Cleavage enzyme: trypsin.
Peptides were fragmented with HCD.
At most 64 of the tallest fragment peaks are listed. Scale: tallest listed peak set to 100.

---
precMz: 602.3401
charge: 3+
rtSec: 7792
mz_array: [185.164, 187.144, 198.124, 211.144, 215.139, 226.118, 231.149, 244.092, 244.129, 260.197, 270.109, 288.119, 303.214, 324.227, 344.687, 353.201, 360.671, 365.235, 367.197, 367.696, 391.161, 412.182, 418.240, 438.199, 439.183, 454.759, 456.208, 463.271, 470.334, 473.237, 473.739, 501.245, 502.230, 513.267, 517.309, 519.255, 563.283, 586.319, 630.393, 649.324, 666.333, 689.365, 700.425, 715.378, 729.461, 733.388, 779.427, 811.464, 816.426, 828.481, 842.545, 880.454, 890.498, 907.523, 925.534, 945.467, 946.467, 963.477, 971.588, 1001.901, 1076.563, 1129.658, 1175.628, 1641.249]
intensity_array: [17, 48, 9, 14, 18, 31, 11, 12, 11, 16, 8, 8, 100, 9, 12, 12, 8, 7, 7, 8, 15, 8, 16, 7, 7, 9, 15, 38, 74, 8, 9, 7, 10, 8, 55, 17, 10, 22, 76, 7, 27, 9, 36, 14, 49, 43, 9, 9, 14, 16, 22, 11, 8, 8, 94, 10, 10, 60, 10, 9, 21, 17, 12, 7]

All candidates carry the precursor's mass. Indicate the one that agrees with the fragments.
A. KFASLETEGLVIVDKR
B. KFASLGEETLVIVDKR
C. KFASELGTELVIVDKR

C fits best.

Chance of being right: 90%
Labelled peaks:
244.129 → DK internal
270.109 → ASE-H2O internal
288.119 → ASE internal
303.214 → y(2)
365.235 → y(6) 2+
367.197 → b(7) 2+
418.240 → y(3)
473.237 → b(9)-H2O 2+
473.739 → b(9)-H2O 2+ isotope
517.309 → y(4)
563.283 → b(5)
630.393 → y(5)
715.378 → b(7)-H2O
729.461 → y(6)
733.388 → b(7)
816.426 → b(8)-H2O
842.545 → y(7)
945.467 → b(9)-H2O
946.467 → b(9)-H2O isotope
963.477 → b(9)
971.588 → y(8)
1076.563 → b(10)
1129.658 → y(10)
1175.628 → b(11)
Probably co-isolated: TIKDQFFPQTEPLIK, charge 3, m/z 602.33; its peaks: b(2) 215.139, y(2) 260.197, y(4) 470.334, b(5) 586.319, y(6) 700.425, y(7) 828.481, b(7) 880.454, y(8) 925.534